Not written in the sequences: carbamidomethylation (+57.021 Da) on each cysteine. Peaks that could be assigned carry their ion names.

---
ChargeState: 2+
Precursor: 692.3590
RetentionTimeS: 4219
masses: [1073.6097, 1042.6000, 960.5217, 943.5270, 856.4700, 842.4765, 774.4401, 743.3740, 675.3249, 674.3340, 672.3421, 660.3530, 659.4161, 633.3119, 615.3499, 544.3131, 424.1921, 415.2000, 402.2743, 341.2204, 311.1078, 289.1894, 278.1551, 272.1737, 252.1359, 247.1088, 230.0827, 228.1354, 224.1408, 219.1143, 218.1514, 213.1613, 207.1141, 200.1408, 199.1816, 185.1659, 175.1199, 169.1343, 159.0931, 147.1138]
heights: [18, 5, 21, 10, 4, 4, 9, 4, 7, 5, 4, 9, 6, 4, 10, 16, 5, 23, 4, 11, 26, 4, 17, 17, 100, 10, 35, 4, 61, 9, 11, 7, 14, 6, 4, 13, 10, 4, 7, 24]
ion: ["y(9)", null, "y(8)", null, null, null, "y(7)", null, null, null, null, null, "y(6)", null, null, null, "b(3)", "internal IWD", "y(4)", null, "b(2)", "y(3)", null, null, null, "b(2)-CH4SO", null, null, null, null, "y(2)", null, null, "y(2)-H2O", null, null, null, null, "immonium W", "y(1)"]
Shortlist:
1) YM[Oxidation]IWDKELAAK [99%]
Molecular formula: C64H98N14O18S
Share of listed intensity explained: 31%
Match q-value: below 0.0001
Protein: SCP-related protein (733073, Q152R4)
Location: 60-70
Species: Bombyx mori
Residues the ladder does not order: Y1-M2, K6-E7

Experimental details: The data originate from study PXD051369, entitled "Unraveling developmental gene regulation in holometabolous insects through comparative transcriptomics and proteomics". The biological source of the sample is Bombyx mori. Recorded for this sample: material: whole animal; time: egg, freshly laid (white); stage: egg. Digestion was done with trypsin. Instrument: Orbitrap Exploris 480; fragmentation: HCD.